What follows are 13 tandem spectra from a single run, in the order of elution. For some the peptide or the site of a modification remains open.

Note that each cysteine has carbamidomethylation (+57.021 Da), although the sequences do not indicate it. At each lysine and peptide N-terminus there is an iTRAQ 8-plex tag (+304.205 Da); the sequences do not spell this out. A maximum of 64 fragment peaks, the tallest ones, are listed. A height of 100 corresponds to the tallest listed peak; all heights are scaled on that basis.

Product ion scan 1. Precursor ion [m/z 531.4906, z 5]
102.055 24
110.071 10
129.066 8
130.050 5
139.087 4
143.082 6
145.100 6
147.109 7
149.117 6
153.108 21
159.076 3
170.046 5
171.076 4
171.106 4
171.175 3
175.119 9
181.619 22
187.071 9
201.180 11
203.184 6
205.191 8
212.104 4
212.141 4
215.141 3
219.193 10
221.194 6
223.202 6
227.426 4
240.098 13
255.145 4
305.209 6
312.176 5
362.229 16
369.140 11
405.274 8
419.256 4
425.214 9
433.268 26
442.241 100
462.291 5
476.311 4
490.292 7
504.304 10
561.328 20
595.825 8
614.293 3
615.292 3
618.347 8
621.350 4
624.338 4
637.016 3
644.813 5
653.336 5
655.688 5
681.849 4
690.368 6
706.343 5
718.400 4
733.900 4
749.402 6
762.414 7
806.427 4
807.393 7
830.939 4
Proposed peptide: no reliable match
Observed mass: 2652.417 Da

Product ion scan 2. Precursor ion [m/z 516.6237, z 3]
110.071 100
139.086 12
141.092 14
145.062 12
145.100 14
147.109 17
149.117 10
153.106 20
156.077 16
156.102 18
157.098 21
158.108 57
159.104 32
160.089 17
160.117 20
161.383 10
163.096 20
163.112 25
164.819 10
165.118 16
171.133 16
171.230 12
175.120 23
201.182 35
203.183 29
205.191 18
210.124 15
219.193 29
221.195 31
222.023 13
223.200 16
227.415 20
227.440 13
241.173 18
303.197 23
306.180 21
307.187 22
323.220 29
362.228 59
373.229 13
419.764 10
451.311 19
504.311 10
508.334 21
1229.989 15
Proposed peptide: none found
Observed mass: 1546.849 Da

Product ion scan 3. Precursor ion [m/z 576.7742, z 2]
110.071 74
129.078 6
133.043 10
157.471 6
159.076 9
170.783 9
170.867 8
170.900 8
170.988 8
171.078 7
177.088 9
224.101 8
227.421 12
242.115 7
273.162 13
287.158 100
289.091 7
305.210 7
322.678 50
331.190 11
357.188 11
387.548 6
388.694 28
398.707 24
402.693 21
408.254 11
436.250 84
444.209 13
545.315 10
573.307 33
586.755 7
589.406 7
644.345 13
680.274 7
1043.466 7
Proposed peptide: MHACTASA
Match confidence: more likely than not, 70%
Other contenders: n/a
Observed mass: 1151.534 Da
Interpreted peaks: imm(H) = 110.071; imm(C(cam)) = 133.043; y_2-H2O = 159.076; y_2 = 177.088; tag ion = 305.210; b_4++ = 402.693; a_1 = 408.254; b_1 = 436.250; b_5-H2O++ = 444.209; a_2 = 545.315; b_2 = 573.307; b_3 = 644.345

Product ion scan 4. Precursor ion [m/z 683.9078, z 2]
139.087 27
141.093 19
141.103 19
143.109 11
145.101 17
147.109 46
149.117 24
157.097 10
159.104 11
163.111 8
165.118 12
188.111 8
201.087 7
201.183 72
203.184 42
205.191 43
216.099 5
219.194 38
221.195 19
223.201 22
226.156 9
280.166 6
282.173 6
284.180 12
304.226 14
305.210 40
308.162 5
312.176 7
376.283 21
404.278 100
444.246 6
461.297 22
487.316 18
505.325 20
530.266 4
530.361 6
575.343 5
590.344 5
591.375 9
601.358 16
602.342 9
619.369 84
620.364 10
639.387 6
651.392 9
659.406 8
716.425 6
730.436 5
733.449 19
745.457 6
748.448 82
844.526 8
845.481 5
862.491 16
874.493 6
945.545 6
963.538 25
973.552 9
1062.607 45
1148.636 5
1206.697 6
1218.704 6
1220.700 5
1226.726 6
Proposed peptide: VTNPKEA
Match confidence: more likely than not, 70%
Other contenders: n/a
Observed mass: 1365.801 Da
Interpreted peaks: y_2-H2O = 201.087; tag ion = 305.210; a_1 = 376.283; b_1 = 404.278; b_2-H2O = 487.316; b_2 = 505.325; a_3 = 591.375; b_3-H2O = 601.358; b_3-NH3 = 602.342; b_3 = 619.369; b_6++ = 639.387; y_3 = 651.392; b_4 = 716.425; y_4-H2O = 730.436; y_4 = 748.448; y_5 = 862.491; y_6 = 963.538

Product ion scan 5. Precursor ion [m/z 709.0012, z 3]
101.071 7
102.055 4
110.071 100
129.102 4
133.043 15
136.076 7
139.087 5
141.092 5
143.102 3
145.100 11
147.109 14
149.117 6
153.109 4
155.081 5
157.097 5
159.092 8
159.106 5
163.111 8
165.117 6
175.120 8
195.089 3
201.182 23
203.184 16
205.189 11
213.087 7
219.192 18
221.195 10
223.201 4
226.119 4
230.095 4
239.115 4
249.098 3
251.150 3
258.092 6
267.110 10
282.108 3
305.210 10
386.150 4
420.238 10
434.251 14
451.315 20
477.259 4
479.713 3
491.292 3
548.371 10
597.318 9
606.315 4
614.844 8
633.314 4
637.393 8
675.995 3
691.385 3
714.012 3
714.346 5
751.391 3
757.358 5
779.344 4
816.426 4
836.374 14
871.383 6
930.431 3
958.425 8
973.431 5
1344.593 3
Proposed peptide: EYCNSPDCSAWK
Match confidence: highly likely, 90%
Other contenders: n/a
Modifications: only the fixed ones
Observed mass: 2123.982 Da
Interpreted peaks: imm(E) = 102.055; imm(C(cam)) = 133.043; imm(Y) = 136.076; imm(W) = 159.092; tag ion = 305.210; b_1 = 434.251; y_1 = 451.315; b_2 = 597.318; y_2 = 637.393; b_3 = 757.358; b_4 = 871.383; b_5 = 958.425

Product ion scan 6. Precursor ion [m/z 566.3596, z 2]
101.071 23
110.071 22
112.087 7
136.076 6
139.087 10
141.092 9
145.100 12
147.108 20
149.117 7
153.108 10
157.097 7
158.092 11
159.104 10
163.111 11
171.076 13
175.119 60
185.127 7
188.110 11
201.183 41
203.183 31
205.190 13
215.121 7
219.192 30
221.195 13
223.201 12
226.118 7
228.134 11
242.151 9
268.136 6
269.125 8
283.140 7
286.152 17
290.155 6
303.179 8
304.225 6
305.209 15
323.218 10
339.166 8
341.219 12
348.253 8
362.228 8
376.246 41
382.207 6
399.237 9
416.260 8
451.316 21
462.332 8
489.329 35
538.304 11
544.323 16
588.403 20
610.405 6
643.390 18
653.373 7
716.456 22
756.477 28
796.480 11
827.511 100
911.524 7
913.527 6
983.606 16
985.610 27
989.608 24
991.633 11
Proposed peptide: ALVQLQR
Match confidence: highly likely, 90%
Other contenders: n/a
Modifications: only the fixed ones
Observed mass: 1130.705 Da
Interpreted peaks: imm(Q) = 101.071; imm(R-NH3) = 112.087; y_1-NH3 = 158.092; y_1 = 175.119; y_2-NH3 = 286.152; y_2 = 303.179; internal-LVQ = 341.219; a_1 = 348.253; b_1 = 376.246; y_3-NH3 = 399.237; y_3 = 416.260; b_2 = 489.329; y_4 = 544.323; b_3 = 588.403; y_5 = 643.390; b_4 = 716.456; y_6 = 756.477

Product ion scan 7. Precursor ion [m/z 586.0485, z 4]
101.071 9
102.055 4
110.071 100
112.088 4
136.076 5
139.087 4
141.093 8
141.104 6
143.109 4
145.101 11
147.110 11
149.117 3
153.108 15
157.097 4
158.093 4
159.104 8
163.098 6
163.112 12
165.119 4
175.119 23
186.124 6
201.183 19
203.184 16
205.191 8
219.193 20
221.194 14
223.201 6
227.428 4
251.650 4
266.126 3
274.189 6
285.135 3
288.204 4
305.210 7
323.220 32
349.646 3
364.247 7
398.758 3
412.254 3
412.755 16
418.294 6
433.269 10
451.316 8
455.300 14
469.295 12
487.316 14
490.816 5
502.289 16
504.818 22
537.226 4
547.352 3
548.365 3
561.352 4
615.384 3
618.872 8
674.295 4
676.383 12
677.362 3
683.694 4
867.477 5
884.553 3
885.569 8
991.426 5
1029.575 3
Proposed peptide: not identified
Observed mass: 2340.165 Da

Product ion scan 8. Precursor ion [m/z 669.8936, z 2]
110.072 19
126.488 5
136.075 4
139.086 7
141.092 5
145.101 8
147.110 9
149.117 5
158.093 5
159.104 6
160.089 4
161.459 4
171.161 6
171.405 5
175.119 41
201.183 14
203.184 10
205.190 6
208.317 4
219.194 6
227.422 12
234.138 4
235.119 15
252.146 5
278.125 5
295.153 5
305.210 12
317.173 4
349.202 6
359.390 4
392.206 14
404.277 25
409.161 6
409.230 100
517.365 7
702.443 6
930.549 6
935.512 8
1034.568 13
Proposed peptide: VLGQLDPHR
Match confidence: about even, 60%
Other contenders: n/a
Observed mass: 1337.773 Da
Interpreted peaks: imm(H) = 110.072; y_1-NH3 = 158.093; y_1 = 175.119; internal-PH = 235.119; y_2-NH3 = 295.153; tag ion = 305.210; y_3-NH3 = 392.206; b_1 = 404.277; y_3 = 409.230; b_2 = 517.365; b_4 = 702.443; b_6 = 930.549; y_8 = 935.512

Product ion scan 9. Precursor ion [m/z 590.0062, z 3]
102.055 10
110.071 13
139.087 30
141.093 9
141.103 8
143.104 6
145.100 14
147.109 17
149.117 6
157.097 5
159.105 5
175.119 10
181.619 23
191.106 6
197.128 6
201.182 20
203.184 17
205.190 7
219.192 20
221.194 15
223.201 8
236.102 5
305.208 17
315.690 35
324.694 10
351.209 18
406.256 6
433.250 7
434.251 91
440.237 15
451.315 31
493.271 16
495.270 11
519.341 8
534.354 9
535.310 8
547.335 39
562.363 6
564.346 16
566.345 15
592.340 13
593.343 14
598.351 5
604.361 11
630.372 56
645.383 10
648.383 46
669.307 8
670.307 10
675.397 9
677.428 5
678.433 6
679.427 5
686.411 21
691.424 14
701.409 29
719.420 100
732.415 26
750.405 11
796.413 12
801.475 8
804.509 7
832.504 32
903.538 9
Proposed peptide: no reliable match
Observed mass: 1766.997 Da

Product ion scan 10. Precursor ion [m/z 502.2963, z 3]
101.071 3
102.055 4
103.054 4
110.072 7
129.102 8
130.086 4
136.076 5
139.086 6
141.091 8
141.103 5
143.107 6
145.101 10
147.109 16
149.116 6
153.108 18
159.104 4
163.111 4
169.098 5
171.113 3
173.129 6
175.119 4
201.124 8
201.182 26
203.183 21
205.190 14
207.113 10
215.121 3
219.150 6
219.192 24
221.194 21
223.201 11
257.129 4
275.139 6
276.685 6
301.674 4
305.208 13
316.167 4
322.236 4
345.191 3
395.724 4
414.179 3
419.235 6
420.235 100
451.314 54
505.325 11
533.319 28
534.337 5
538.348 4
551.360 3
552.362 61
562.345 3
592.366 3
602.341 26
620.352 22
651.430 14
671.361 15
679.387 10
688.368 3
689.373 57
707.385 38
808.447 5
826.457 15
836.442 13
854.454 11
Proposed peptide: DLSSFVTK
Match confidence: highly likely, 95%
Other contenders: n/a
Modifications: only the fixed ones
Observed mass: 1503.867 Da
Interpreted peaks: internal-LS-CO = 173.129; internal-LS = 201.124; y_2++ = 276.685; tag ion = 305.208; b_1 = 420.235; y_1 = 451.314; a_2 = 505.325; b_2 = 533.319; y_2 = 552.362; b_3-H2O = 602.341; b_3 = 620.352; y_3 = 651.430; a_4 = 679.387; b_4-H2O = 689.373; b_4 = 707.385; a_5 = 826.457; b_5-H2O = 836.442; b_5 = 854.454

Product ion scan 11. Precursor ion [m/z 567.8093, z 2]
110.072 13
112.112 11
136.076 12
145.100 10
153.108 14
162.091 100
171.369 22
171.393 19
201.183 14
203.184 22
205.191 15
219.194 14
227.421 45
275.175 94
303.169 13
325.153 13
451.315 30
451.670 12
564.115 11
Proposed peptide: no confident match
Observed mass: 1133.604 Da

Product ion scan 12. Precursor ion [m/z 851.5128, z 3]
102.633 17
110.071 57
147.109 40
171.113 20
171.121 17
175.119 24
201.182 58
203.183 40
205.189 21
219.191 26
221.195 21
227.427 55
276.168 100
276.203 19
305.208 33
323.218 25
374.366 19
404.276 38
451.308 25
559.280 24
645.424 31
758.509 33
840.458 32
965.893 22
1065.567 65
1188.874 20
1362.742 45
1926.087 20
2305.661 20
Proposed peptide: VQLLKPSIPQPALPADTR
Match confidence: almost certain, 99%
Other contenders: n/a
Modifications: only the fixed ones
Observed mass: 2551.517 Da
Interpreted peaks: y_1 = 175.119; y_2 = 276.168; b_1 = 404.276; y_5 = 559.280; b_3 = 645.424; b_4 = 758.509; y_8 = 840.458; y_10 = 1065.567; y_13 = 1362.742

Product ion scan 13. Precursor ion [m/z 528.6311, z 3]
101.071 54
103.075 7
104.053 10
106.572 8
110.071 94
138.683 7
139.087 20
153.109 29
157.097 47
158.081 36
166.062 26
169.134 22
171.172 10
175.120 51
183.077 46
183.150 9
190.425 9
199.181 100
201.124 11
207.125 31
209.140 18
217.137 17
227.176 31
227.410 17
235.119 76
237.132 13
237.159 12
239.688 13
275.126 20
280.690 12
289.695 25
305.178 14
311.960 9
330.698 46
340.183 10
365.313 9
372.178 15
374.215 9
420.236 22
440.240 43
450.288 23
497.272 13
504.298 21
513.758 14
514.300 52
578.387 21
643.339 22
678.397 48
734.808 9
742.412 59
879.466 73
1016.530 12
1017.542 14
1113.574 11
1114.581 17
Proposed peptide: not identified
Observed mass: 1582.871 Da

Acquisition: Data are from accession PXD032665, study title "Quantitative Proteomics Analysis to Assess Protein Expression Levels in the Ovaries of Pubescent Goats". This one is from Capra hircus. Conditions of this sample: strain: Anhui white goat; material: ovary; itraq mix: prepubertal and pubertal ovaries. Digestion of the proteins employed trypsin. Acquisition instrument: Q Exactive HF.